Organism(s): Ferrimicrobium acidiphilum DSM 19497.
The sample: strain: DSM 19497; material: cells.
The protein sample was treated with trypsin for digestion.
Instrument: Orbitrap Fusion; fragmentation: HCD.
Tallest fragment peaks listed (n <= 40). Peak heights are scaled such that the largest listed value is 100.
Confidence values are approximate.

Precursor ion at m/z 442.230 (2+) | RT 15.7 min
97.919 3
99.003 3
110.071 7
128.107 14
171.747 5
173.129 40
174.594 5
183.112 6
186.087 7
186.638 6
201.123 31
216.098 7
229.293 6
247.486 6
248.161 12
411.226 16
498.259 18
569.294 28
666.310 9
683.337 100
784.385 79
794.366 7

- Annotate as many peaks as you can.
  248.161,y2
411.226,y3
498.259,y4
569.294,y5
683.337,y6
784.385,y7
201.123,b2
666.310,y6-NH3
183.112,b2-H2O
173.129,a2
186.087,internal NA
216.098,internal TN

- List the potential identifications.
  VTNASYTK
Conf.: 99%

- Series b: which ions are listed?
  b2.

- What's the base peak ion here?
  Peak at m/z 683.337, assigned y6: the last 6 residues (NASYTK), charge 1+.